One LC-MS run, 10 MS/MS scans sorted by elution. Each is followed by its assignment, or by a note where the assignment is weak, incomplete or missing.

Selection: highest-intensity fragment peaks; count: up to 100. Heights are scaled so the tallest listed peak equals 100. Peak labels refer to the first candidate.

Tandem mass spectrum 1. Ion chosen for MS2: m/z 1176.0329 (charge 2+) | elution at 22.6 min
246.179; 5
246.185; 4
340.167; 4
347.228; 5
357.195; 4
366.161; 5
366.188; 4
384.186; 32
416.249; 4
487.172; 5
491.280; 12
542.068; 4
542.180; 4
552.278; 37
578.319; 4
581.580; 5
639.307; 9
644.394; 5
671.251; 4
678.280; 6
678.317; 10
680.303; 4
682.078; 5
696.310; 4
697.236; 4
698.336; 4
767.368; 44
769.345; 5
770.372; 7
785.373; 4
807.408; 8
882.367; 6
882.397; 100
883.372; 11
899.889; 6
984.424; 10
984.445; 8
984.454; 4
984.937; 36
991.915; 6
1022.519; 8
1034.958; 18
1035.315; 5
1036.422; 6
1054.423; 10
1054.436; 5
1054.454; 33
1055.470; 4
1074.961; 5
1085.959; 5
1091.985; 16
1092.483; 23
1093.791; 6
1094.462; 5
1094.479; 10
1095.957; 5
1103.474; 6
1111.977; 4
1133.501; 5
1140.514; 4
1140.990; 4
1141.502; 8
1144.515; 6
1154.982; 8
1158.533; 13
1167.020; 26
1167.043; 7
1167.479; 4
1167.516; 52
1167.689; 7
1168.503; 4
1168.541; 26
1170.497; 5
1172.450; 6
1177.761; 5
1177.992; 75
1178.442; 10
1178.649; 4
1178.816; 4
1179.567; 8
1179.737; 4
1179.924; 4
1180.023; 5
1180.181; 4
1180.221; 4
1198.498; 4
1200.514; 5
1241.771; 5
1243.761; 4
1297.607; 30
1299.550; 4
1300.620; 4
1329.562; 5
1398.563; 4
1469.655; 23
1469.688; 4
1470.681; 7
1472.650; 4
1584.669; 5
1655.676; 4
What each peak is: 246.179 y2 | 347.228 y3 | 384.186 b4 | 416.249 y4-H2O | 491.280 y5 | 552.278 b6 | 578.319 y6 | 639.307 b7 | 678.317 b8-H2O | 767.368 b9 | 807.408 y8 | 882.397 b10 | 984.424 y21^2+ | 1022.519 y10 | 1034.958 y22^2+ | 1036.422 b12-H2O | 1054.436 b12 | 1091.985 y23^2+ | 1092.483 y23^2+ isotope | 1140.514 y24^2+ | 1167.020 precursor-H2O^2+ | 1167.516 precursor-NH3^2+ | 1170.497 a14 | 1198.498 b14 | 1297.607 y13 | 1329.562 b15 | 1398.563 b16-H2O | 1469.655 y15 | 1584.669 y16
Proposed peptides:
#1 APNTPASGAN(deam)GDGSMSQTQSGSTVK 0.99
Order taken from the database: P5-A6, G8-A9, G11-D12, G13-S14, S16-Q17, T18-Q19, G21-S22, V24-K25

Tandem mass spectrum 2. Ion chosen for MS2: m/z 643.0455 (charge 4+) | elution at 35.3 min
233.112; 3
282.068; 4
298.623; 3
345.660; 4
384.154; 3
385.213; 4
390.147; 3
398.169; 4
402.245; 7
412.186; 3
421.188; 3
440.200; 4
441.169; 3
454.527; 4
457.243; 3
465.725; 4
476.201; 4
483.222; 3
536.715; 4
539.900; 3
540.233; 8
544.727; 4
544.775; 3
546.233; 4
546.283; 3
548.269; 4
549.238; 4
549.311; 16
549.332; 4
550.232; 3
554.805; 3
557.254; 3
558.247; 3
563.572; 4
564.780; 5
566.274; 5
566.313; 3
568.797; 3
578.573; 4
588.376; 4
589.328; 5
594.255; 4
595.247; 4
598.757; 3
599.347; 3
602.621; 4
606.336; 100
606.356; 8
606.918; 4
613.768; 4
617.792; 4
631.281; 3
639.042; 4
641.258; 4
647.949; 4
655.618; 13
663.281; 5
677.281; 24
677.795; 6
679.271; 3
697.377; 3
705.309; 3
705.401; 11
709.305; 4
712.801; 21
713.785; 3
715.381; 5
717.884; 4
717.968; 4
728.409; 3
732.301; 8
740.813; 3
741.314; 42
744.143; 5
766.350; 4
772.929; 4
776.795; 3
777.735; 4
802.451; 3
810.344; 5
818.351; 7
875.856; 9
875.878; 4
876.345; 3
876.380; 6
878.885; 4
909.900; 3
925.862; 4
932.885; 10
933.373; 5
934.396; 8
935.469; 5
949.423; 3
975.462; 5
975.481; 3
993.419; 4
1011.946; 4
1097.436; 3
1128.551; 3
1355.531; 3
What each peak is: 298.623 b5-H2O^2+ | 385.213 y3-NH3 | 402.245 y3 | 476.201 b8^2+ | 483.222 int(PGDNV) | 544.775 y10^2+ | 549.311 y4 | 564.780 y11-NH3^2+ | 606.336 y5 | 677.281 b11^2+ | 705.401 y6 | 712.801 b12^2+ | 732.301 b13-H2O^2+ | 741.314 b13^2+ | 818.351 b15^2+ | 875.856 b16^2+ | 932.885 b17^2+ | 933.373 b8-H2O | 1128.551 y11-NH3
Proposed peptides:
#1 SIEM(ox)HHEAMQE(me)AGPGDNVGFNIR 0.25

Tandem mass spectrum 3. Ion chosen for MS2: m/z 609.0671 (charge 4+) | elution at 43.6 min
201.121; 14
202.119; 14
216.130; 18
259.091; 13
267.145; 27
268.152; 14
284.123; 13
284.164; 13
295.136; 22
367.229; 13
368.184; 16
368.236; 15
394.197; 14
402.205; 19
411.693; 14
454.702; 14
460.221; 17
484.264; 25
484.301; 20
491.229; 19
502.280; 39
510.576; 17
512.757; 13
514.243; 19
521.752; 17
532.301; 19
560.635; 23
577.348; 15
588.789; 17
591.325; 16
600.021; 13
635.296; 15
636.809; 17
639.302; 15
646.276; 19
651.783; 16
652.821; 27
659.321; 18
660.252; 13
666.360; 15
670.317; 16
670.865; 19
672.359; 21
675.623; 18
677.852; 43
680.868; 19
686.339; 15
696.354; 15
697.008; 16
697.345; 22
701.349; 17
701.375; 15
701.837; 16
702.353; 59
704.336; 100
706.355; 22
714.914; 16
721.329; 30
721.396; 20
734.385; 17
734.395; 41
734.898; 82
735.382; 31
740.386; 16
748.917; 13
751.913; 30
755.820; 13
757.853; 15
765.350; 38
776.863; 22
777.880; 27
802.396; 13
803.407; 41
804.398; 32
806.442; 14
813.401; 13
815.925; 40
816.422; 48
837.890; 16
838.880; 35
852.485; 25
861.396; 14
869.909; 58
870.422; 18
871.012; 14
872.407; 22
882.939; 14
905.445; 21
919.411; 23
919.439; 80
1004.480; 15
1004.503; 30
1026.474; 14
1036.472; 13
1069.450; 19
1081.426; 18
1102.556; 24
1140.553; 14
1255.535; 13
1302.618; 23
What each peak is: 267.145 y2-NH3 | 402.205 y7^2+ | 484.264 y4-H2O | 502.280 y4 | 588.789 y10-H2O^2+ | 677.852 b13^2+ | 686.339 y6-H2O | 704.336 y6 | 734.395 b14^2+ | 803.407 y7 | 815.925 b15^2+ | 816.422 b15^2+ isotope
Proposed peptides:
#1 SRLP(ox)GIVAEGRSDLYVSDAFHK 0.25

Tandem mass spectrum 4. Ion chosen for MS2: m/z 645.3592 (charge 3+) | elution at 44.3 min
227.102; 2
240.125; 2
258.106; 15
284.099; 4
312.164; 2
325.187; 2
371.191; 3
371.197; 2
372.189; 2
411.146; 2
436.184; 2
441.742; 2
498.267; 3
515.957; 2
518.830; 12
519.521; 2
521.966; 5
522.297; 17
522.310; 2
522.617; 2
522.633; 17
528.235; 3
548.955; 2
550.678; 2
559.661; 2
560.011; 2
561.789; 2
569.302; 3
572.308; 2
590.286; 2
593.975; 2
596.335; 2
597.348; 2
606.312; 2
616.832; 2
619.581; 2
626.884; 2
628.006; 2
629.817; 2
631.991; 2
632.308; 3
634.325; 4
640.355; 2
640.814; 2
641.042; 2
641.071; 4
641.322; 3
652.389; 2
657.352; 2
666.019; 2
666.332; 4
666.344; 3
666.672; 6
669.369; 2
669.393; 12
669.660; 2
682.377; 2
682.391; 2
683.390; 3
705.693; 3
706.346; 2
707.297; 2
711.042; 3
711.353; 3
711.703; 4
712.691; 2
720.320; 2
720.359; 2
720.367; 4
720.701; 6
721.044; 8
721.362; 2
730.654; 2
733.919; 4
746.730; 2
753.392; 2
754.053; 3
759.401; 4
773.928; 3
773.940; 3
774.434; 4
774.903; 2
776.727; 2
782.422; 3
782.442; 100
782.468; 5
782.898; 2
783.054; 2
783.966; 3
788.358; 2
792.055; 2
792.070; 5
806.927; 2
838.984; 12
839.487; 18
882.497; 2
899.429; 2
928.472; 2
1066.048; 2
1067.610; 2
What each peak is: 258.106 b2 | 371.191 b3 | 498.267 y4 | 518.830 y9^2+ | 521.966 y14^3+ | 559.661 y15^3+ | 561.789 b10-NH3^2+ | 569.302 y5 | 669.393 y12^2+ | 682.391 y6 | 683.390 b12^2+ | 733.919 y13^2+ | 773.928 y14-NH3^2+ | 774.434 y14-NH3^2+ isotope | 782.442 y14^2+ | 838.984 y15^2+ | 839.487 y15^2+ isotope
Proposed peptides:
#1 EQIPESVDVK(me)IIAPPER 0.85
Order taken from the database: E1-Q2, S6-D8, V9-I11, P14-R17

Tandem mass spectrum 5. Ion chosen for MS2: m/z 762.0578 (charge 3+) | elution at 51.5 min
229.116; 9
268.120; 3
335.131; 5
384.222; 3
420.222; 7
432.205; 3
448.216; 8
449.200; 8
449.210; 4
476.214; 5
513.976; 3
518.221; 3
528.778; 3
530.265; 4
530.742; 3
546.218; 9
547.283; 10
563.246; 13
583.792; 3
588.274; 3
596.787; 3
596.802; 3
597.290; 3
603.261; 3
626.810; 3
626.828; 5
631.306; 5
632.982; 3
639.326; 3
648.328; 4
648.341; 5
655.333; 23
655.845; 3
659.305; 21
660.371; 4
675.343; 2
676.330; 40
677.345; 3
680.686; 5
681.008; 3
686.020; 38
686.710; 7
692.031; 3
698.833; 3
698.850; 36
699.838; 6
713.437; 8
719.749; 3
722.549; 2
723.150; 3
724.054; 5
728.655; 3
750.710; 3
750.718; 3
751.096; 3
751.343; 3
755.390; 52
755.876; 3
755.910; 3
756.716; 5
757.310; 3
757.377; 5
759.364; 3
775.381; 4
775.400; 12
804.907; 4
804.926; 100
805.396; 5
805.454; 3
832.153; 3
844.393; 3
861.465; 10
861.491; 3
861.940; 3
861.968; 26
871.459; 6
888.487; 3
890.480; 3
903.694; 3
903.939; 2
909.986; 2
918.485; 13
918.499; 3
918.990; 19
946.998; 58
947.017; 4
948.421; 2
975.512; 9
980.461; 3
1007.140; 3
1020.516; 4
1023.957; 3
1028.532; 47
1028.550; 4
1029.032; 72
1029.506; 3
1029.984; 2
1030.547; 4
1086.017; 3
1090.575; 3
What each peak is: 229.116 b2 | 384.222 int(GNIV) | 448.216 int(LYGN) | 449.200 b4 | 546.218 b5-NH3 | 563.246 b5 | 626.828 y11^2+ | 655.333 y12^2+ | 659.305 b6-NH3 | 676.330 b6 | 686.020 y19^3+ | 698.850 y13^2+ | 713.437 y6 | 755.390 y14^2+ | 775.400 b7 | 804.926 y15^2+ | 861.465 y16^2+ | 871.459 b8-NH3 | 888.487 b8 | 918.485 y17^2+ | 918.990 y17^2+ isotope | 946.998 y18^2+ | 975.512 b9 | 1028.532 y19^2+ | 1029.032 y19^2+ isotope | 1090.575 y9-H2O
Proposed peptides:
#1 DLYGNIVLSGGSTMYPGLK(me)ER 0.50
#2 DLYGNIVLSGGSTMYPGLKE(me)R 0.30
Localization is not certain.

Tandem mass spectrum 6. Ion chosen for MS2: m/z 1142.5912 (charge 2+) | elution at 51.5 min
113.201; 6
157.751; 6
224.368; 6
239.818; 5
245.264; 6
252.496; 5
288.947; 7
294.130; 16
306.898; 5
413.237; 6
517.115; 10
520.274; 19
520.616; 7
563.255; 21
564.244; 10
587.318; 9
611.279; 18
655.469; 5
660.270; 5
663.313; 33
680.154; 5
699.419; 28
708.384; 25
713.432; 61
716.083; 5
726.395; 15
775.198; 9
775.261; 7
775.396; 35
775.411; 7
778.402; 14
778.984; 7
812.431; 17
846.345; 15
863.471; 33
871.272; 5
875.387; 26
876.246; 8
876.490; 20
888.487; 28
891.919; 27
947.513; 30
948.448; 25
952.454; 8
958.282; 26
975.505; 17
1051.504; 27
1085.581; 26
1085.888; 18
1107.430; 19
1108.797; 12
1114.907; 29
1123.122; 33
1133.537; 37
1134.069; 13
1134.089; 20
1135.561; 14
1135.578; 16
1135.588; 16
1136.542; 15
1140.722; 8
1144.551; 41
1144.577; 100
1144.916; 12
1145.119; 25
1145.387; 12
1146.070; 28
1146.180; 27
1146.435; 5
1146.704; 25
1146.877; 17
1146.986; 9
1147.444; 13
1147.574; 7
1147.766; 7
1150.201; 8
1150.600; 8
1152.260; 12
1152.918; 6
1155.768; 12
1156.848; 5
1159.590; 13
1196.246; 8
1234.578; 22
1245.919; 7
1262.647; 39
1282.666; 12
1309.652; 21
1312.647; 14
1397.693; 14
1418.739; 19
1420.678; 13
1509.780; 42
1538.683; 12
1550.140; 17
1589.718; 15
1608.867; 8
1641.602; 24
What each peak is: 563.255 b5 | 713.432 y6 | 775.396 b7 | 876.490 y7 | 888.487 b8 | 975.505 b9 | 1134.069 precursor-NH3^2+ | 1309.652 y12 | 1509.780 y14 | 1608.867 y15
Proposed peptides:
#1 DLYGNIVLSGGSTMYPGLK(me)ER 0.20
#2 DLYGNIVLSGGSTMYPGLKE(me)R 0.15
Localization is not certain.

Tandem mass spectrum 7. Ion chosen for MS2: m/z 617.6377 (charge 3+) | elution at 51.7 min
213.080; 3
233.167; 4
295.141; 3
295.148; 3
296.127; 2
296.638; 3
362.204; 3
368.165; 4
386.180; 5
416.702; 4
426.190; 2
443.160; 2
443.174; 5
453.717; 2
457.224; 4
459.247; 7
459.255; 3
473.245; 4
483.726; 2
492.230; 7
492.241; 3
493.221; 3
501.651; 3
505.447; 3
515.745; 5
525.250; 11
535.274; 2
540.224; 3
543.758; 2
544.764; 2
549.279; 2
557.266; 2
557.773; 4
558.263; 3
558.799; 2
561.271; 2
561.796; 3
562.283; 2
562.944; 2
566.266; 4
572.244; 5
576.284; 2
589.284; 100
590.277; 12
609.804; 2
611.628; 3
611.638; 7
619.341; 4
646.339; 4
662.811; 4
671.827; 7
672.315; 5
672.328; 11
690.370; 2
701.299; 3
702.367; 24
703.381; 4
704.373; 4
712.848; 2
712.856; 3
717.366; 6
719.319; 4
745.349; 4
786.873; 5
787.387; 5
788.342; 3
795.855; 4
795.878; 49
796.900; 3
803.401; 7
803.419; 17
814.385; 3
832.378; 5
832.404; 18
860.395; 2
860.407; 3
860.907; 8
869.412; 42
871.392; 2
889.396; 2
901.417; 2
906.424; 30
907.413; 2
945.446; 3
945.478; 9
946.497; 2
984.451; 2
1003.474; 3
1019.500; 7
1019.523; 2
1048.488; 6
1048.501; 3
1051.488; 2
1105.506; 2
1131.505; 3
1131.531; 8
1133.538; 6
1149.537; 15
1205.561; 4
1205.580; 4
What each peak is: 233.167 a2 | 295.148 y5^2+ | 362.204 b3 | 386.180 int(TFH) | 416.702 b7^2+ | 443.174 int(PDTE) | 453.717 y8^2+ | 473.245 b8^2+ | 492.230 y4 | 515.745 b9-H2O^2+ | 566.266 b10-H2O^2+ | 589.284 y5 | 611.638 precursor-H2O^3+ | 646.339 b5 | 662.811 y12-H2O^2+ | 671.827 y12^2+ | 702.367 y6 | 717.366 b6 | 745.349 y13^2+ | 786.873 y14-H2O^2+ | 795.878 y14^2+ | 803.419 y7 | 814.385 b7-H2O | 832.404 b7 | 860.407 y15-H2O^2+ | 860.907 y15-NH3^2+ | 869.412 y15^2+ | 889.396 y8-NH3 | 906.424 y8 | 945.478 b8 | 1019.500 y9 | 1048.488 b9 | 1131.531 b10-H2O | 1149.537 b10 | 1205.580 y11
Proposed peptides:
#1 LFTFHADICTLPDTEK 0.99
Order taken from the database: D13-K16

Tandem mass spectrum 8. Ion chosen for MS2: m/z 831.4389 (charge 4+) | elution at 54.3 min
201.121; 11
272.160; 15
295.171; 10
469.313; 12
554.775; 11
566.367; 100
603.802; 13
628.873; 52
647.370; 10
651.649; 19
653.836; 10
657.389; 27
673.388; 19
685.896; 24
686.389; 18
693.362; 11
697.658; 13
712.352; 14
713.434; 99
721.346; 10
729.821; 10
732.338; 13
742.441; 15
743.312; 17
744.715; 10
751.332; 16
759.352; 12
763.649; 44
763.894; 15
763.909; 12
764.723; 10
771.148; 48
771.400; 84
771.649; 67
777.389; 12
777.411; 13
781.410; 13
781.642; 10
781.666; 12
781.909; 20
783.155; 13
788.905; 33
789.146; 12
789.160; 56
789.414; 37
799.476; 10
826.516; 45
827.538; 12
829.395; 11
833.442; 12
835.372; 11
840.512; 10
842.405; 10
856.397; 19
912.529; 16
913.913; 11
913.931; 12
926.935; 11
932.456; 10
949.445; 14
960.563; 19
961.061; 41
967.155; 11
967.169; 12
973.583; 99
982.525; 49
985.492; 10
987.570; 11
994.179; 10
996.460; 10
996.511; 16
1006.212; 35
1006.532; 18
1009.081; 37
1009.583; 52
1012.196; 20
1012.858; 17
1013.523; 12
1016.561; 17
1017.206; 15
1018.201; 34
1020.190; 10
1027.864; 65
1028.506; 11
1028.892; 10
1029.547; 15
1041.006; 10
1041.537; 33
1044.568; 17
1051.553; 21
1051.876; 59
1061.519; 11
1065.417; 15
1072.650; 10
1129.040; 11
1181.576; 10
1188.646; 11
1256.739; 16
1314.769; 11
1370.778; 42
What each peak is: 201.121 b2 | 272.160 b3 | 469.313 y4 | 566.367 y5 | 628.873 y11^2+ | 657.389 y12^2+ | 685.896 y13^2+ | 713.434 y6 | 742.441 y14^2+ | 763.649 y28^4+ | 763.894 y28^4+ isotope | 781.410 y29^4+ | 781.666 y29^4+ isotope | 826.516 y7 | 932.456 b9 | 960.563 y18^2+ | 961.061 y18^2+ isotope | 973.583 y8 | 1009.081 y19^2+ | 1009.583 y19^2+ isotope | 1041.537 y29^3+ | 1072.650 y9 | 1256.739 y11 | 1370.778 y13
Proposed peptides:
#1 TVAPSTC(cam)SKP(ox)TC(cam)PPPELLGGPSVFIFPPKPK 0.40
#2 TVAP(ox)STC(cam)SKPTC(cam)PPPELLGGPSVFIFPPKPK 0.25
Localization is not certain.

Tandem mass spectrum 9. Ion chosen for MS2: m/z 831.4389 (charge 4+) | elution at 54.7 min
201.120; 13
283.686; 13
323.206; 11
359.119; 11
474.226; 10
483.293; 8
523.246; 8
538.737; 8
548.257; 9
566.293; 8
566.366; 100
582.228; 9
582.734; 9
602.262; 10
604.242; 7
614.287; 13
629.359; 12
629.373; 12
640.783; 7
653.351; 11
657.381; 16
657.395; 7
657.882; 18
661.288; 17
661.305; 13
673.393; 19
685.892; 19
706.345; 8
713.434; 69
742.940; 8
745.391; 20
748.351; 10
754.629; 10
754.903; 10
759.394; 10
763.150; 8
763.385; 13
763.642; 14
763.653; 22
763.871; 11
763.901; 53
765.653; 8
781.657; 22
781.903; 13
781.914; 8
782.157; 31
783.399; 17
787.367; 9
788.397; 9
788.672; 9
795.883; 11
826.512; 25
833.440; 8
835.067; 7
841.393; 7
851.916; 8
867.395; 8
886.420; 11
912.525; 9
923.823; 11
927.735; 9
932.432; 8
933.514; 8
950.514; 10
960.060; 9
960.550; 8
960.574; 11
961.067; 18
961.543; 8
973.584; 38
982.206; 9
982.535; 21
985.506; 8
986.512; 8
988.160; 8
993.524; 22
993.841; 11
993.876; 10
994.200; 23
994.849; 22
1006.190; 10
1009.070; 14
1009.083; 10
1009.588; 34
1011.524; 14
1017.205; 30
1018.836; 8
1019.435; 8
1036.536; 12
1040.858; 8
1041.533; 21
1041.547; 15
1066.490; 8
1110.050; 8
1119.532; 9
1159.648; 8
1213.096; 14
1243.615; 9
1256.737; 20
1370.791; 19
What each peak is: 201.120 b2 | 283.686 y5^2+ | 323.206 int(PPK) | 523.246 b10^2+ | 566.366 y5 | 657.381 y12^2+ | 657.882 y12^2+ isotope | 685.892 y13^2+ | 713.434 y6 | 763.642 y28^4+ | 826.512 y7 | 960.550 y18^2+ | 973.584 y8 | 985.506 y27^3+ | 1009.083 y19^2+ | 1041.533 y29^3+ | 1256.737 y11 | 1370.791 y13
Proposed peptides:
#1 TVAPSTC(cam)SKP(ox)TC(cam)PPPELLGGPSVFIFPPKPK 0.20
#2 TVAP(ox)STC(cam)SKPTC(cam)PPPELLGGPSVFIFPPKPK 0.15
Localization is not certain.

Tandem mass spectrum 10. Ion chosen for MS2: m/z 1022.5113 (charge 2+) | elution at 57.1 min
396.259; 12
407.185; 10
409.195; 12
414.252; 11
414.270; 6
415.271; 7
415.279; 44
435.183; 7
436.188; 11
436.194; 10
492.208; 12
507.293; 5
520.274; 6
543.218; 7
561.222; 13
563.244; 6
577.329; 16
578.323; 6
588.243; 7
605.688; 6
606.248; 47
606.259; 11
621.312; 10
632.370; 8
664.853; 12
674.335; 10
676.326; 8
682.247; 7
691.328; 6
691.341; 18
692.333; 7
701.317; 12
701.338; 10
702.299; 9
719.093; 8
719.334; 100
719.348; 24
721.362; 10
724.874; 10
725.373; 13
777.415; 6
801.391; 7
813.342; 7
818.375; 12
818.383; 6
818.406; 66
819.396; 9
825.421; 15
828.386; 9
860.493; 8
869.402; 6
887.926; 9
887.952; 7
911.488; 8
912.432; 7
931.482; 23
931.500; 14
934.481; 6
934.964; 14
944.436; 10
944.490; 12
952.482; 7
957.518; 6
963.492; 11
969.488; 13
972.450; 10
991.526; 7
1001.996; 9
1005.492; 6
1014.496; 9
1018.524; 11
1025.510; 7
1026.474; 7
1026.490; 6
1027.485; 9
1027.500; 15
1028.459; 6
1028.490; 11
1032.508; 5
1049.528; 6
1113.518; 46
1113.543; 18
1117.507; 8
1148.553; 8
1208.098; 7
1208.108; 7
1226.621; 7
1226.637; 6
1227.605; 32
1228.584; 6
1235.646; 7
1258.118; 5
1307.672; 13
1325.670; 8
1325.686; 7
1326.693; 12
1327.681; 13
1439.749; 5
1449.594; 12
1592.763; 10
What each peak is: 396.259 y4-H2O | 407.185 a3 | 414.270 y4 | 435.183 b3 | 492.208 b4 | 577.329 y5 | 588.243 b5-H2O | 606.248 b5 | 691.341 a6 | 701.317 b6-H2O | 702.299 b6-NH3 | 719.334 b6 | 801.391 b7-NH3 | 818.406 b7 | 825.421 y7 | 912.432 y8 | 931.482 b8 | 934.481 y18-H2O^2+ | 934.964 y18-NH3^2+ | 969.488 y9 | 1018.524 b9 | 1026.490 y10 | 1049.528 y11-CH4SO | 1113.518 y11 | 1226.621 y12 | 1307.672 y13-H2O | 1325.670 y13
Proposed peptides:
#1 (carb)-DLYGNIVLSGGSTM(ox)YPGLK 0.90
Order taken from the database: D1-Y3, T13-M14, P16-K19

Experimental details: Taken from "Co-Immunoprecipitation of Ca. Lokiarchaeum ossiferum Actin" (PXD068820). The sample was taken from Candidatus Lokiarchaeum ossiferum. Experimental condition: material: formaldehyde-crosslinked cell lysate; treatment: anti-Lokiactin antibody pull-down; extract: immunoprecipitation, on-bead digest. Digestion enzyme: trypsin. These spectra were measured on timsTOF HT.